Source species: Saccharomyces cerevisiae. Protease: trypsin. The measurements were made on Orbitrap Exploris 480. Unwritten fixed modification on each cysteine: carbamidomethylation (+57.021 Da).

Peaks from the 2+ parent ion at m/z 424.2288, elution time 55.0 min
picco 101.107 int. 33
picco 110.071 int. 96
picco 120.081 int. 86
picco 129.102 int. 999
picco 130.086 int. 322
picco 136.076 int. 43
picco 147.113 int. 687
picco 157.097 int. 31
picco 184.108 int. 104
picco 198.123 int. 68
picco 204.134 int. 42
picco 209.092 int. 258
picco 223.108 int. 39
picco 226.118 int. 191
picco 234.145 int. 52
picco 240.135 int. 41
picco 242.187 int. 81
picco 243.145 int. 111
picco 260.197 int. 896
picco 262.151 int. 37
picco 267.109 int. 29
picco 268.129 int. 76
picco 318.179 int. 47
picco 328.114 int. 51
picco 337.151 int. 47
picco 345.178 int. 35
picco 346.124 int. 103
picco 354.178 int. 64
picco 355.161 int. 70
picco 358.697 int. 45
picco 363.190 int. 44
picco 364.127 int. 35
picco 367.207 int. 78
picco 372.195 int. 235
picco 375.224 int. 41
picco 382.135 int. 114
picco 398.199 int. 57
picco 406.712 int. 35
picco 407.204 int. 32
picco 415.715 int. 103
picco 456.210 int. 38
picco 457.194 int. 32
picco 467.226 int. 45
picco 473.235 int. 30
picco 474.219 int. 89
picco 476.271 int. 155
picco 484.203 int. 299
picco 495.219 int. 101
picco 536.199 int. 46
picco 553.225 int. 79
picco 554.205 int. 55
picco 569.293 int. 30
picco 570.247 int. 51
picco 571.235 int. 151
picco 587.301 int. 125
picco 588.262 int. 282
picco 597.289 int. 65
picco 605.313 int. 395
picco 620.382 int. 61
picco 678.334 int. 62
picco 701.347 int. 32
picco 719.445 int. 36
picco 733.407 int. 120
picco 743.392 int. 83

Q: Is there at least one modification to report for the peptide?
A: None to report.

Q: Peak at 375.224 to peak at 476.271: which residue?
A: Observed 101.047, residue mass 101.048, matched to threonine (T).

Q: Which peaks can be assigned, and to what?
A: y1 +K at 147.113, y2 +I at 260.197, y3 +D at 375.224, y4 +T at 476.271, y5 +E at 605.313, y6 +K at 733.407, y6²⁺ at 367.207, b2 +NK at 243.145, b4 +ET at 473.235, b5 +D at 588.262, b6 +I at 701.347, y1-H2O at 129.102, y1-NH3 at 130.086, y2-H2O at 242.187, y5-H2O at 587.301, y6-NH3²⁺ at 358.697, b2-NH3 at 226.118, b3-H2O at 354.178, b3-NH3 at 355.161, b4-NH3 at 456.210, b5-H2O at 570.247, b5-NH3 at 571.235, precursor-NH3²⁺ at 415.715, internal ETD-H2O at 328.114, internal ETD at 346.124, internal KETD at 474.219, immonium K at 101.107

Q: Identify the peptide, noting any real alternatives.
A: NKETDIK
Match confidence: confident